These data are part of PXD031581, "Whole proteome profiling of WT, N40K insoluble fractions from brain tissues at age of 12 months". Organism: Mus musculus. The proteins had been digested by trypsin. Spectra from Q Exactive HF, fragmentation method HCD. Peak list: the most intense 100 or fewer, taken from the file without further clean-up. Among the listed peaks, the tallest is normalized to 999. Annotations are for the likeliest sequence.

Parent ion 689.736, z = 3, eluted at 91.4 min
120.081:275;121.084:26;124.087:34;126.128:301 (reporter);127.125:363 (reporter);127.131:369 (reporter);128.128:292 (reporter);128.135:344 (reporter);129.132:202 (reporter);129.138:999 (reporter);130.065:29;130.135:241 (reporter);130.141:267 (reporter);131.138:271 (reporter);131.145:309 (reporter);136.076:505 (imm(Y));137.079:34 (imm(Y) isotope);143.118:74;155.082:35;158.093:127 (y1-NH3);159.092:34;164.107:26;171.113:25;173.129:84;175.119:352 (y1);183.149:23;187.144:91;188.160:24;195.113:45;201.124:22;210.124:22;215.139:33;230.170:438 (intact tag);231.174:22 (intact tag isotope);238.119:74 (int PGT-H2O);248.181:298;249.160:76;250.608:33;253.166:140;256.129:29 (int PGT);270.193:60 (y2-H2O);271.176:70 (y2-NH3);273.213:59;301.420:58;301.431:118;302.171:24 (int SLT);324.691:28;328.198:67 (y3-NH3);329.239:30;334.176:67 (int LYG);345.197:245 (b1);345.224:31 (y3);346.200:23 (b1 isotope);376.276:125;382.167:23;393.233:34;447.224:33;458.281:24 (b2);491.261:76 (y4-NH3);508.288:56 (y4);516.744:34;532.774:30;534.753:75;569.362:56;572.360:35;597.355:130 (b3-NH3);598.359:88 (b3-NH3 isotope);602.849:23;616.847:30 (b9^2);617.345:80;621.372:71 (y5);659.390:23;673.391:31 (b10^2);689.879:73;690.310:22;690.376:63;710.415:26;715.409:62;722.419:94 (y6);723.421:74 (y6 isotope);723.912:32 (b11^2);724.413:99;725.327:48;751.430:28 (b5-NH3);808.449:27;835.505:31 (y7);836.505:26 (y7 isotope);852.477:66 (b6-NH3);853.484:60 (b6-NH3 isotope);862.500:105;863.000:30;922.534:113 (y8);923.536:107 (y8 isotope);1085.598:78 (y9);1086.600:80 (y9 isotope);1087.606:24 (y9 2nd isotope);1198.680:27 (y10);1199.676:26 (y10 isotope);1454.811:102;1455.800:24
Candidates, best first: {"[TMT6plex]-DLRPGTLYSLTLYGLR": 0.99}
Theoretical neutral mass: 2066.1727 Da; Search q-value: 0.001